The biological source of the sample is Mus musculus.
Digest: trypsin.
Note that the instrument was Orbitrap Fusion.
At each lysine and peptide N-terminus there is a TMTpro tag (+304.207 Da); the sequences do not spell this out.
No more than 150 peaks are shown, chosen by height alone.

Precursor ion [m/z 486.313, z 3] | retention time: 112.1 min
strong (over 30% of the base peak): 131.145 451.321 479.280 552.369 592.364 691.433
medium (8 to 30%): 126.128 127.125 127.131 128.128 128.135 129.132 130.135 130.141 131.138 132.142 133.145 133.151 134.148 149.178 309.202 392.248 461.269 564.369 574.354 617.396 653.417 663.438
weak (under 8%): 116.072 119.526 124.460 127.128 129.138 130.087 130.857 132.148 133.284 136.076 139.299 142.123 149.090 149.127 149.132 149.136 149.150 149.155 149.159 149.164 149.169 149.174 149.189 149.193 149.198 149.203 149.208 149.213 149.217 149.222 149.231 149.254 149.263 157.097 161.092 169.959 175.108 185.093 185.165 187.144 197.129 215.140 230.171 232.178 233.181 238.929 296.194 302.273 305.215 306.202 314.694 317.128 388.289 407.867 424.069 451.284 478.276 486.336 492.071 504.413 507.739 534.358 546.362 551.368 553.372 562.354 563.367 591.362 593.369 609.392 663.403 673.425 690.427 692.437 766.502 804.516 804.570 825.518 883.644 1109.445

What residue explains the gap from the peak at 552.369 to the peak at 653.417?
They sit 101.048 apart, and that matches threonine (T) (residue mass 101.048).

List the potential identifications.
SSLVITTK (99%)

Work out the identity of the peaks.
| m/z | ion |
|---|---|
| 451.321 | y1 |
| 552.369 | y2 |
| 653.417 | y3 |
| 766.502 | y4 |
| 392.248 | b1 |
| 479.280 | b2 |
| 592.364 | b3 |
| 691.433 | b4 |
| 804.516 | b5 |
| 534.358 | y2-H2O |
| 461.269 | b2-H2O |
| 574.354 | b3-H2O |
| 673.425 | b4-H2O |
| 451.284 | a2 |
| 564.369 | a3 |
| 663.438 | a4 |
| 187.144 | int(IT-CO) |
| 197.129 | int(IT-H2O) |
| 215.140 | int(IT) |
| 305.215 | cleaved tag |
| 126.128 | reporter ion |
| 127.125 | reporter ion |
| 127.128 | reporter ion |
| 127.131 | reporter ion |
| 128.128 | reporter ion |
| 128.135 | reporter ion |
| 129.132 | reporter ion |
| 129.138 | reporter ion |
| 130.135 | reporter ion |
| 130.141 | reporter ion |
| 131.138 | reporter ion |
| 131.145 | reporter ion |
| 132.142 | reporter ion |
| 132.148 | reporter ion |
| 133.145 | reporter ion |
| 133.151 | reporter ion |
| 134.148 | reporter ion |
| 553.372 | y2 iso1 |
| 593.369 | b3 iso1 |
| 692.437 | b4 iso1 |

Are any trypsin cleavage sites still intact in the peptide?
Zero missed sites.

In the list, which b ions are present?
b1, b2, b3, b4 and b5.